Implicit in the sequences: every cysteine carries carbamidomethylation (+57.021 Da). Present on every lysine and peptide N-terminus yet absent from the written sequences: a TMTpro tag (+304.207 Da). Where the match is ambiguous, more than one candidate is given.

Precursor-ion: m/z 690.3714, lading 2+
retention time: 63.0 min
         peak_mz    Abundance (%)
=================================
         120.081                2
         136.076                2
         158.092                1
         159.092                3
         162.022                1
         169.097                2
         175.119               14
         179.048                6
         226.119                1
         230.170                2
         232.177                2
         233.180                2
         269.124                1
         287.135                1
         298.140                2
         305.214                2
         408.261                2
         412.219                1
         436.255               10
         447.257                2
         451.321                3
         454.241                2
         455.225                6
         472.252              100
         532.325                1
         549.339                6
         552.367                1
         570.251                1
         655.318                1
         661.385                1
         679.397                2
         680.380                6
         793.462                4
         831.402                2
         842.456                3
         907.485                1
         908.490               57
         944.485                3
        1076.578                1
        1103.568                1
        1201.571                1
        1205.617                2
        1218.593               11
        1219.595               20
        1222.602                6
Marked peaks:
175.12: y1
472.25: y4
831.40: y7
944.49: y8
436.26: b1
549.34: b2
680.38: b3
793.46: b4
908.49: b5
1076.58: b7
1205.62: b8
158.09: y1-NH3
287.14: y2-NH3
454.24: y4-H2O
455.23: y4-NH3
570.25: y5-NH3
408.26: a1
169.10: int(PA)
298.14: int(PAE)
305.21: intact tag
Sequence: MLMLDPAER
Conf.: 99%
Formula: C53[13C]7H103N13[15N]2O17S2 | Mass error: +0.7 ppm | Explained intensity: 74% | Bond coverage: 7 of 8 | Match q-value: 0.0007 | Protein match: Peripheral plasma membrane protein CASK (Cask, O70589) | Neutral mass: 1378.728 Da | Order taken from the database: P6-A7

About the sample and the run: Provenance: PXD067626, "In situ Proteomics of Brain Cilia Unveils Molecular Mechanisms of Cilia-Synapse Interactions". Material from Mus musculus was analysed. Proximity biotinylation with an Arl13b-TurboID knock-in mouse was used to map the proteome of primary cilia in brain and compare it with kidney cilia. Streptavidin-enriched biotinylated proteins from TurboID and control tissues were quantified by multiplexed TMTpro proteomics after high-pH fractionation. Sample details: extract: streptavidin-enriched biotinylated proteins; fraction: fraction 7. For digestion, trypsin was used. Fragmentation mode: HCD.